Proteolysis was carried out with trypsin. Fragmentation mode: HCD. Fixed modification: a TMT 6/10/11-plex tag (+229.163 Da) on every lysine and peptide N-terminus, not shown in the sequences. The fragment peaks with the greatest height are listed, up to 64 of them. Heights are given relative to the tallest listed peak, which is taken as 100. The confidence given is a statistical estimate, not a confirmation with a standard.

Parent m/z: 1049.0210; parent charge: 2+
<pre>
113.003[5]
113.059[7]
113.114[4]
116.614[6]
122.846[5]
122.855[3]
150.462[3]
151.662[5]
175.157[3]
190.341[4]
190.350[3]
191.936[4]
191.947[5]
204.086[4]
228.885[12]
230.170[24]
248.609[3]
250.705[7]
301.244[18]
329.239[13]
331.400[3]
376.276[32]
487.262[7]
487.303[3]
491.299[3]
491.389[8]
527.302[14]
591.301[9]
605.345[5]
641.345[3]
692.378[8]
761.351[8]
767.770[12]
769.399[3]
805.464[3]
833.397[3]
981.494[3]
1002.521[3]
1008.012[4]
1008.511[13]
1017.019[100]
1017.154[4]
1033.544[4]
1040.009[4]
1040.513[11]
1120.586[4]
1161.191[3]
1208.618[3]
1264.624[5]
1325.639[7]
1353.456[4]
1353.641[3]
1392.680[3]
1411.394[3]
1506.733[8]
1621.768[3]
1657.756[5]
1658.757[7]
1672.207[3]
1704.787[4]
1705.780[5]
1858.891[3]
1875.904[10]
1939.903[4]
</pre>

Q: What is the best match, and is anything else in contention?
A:
1) VM(+15.99)DNQGSSGGNLSNDK - 99%

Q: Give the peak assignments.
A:
ion	m/z
y1	376.276
y2	491.299
y3	605.345
y4	692.378
y5	805.464
y8	1033.544
y9	1120.586
y11	1264.624
y12	1392.680
y13	1506.733
y14	1621.768
b1	329.239
b3	591.301
b5	833.397
y15-CH4SO	1704.787
b3-CH4SO	527.302
b4-CH4SO	641.345
b5-CH4SO	769.399
b15-CH4SO	1657.756
a1	301.244
precursor-CH4SO²⁺	1017.019
precursor-H2O²⁺	1040.009
precursor-NH3²⁺	1040.513
intact tag	230.170
b15-CH4SO iso1	1658.757
y15-CH4SO iso1	1705.780

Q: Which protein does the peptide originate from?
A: Peptidase M23 (BWR10_06625, A0AAC9Q294), residues 76 to 91; the same sequence is also encoded elsewhere (other genes: 2).

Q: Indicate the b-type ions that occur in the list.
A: b1, b3 and b5.

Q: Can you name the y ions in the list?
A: y1, y2, y3, y4, y5, y8, y9, y11, y12, y13 and y14.

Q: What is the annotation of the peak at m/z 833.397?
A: That's b5 at m/z 833.397, in other words the first 5 residues (VMDNQ), charge 1+.